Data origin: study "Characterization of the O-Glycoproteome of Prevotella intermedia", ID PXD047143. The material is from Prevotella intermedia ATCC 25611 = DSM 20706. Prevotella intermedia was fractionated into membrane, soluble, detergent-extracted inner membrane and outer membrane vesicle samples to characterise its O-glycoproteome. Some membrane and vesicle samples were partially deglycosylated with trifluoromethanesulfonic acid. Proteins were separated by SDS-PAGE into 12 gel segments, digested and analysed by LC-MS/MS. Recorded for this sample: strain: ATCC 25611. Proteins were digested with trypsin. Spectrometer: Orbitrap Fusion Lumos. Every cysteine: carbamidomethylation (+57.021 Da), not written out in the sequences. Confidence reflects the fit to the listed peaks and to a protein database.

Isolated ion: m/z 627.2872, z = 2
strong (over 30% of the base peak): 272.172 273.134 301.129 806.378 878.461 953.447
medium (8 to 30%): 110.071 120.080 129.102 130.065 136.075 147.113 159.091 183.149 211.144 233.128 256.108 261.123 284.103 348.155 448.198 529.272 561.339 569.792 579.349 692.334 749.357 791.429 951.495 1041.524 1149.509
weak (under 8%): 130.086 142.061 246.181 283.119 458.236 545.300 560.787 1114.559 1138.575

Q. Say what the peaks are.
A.
272.172 → y2
458.236 → y4
529.272 → y5
692.334 → y6
749.357 → y7
806.378 → y8
953.447 → y9
301.129 → b2
448.198 → b3
283.119 → b2-H2O
284.103 → b2-NH3
273.134 → a2
120.080 → imm(F)
136.075 → imm(Y)
159.091 → imm(W)

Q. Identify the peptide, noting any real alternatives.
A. NWFGGYAGEPR
Confidence: 99%